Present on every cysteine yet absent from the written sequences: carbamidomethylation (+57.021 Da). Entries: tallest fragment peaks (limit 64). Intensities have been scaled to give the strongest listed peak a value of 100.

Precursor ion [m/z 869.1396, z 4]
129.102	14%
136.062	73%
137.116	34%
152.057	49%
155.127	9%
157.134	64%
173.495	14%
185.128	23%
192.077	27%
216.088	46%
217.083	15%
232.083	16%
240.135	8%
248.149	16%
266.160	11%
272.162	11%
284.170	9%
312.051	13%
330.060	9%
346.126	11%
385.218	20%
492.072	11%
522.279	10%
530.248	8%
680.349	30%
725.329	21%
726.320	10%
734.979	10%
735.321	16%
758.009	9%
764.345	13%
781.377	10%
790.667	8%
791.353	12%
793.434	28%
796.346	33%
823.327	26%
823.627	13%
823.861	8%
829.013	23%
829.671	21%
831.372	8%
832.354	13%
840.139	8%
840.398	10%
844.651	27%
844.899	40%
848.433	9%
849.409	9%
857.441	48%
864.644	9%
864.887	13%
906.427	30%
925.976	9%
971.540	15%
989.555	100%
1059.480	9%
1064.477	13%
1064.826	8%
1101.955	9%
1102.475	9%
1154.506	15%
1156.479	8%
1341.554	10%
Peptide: ALSEEK(+8.01)DEEDGENAHPYR(+10.01)NS(+79.97)DPVIGTHTEK(+8.01)
Conf.: almost certain
Other candidates: none in contention
Modifications: a heavy SILAC label on K6, a heavy SILAC label on R18, phosphorylation on S20 and a heavy SILAC label on K30; Molecular formula: C122[13C]18H216N33[15N]8O59P; Monoisotopic mass: 3472.5266 Da; Mass error: +0.8 ppm; Explained intensity: 51%; Bonds covered: 14 of 29; Protein match: SAM domain-containing protein SAMSN-1 (SAMSN1, Q9NSI8); Protein's organism: Homo sapiens; Observed mass: 3472.529 Da; Order not shown by the fragments: A1-L2, K6-D7, E8-D10, G11-H15, P16-S20, P22-V23, G25-T26
Assigned peaks:
m/z 137.116: y1-H2O
m/z 155.127: y1
m/z 157.134: a2
m/z 185.128: b2
m/z 217.083: SE internal
m/z 266.160: y2-H2O
m/z 272.162: b3
m/z 284.170: y2
m/z 346.126: SEE internal
m/z 385.218: y3
m/z 522.279: y4
m/z 530.248: b5
m/z 680.349: y6
m/z 781.377: b7
m/z 790.667: b20+++
m/z 793.434: y7
m/z 829.013: b21+++
m/z 844.651: prec-H3PO4++++
m/z 844.899: prec-H3PO4++++ 13C
m/z 857.441: y15-H3PO4++
m/z 864.644: prec-H2O++++
m/z 864.887: prec-NH3++++
m/z 906.427: y15++
m/z 925.976: y16-H3PO4++
m/z 971.540: y9-H2O
m/z 989.555: y9
m/z 1154.506: b10

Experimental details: Origin (species): Homo sapiens. Note that the instrument was Orbitrap Fusion.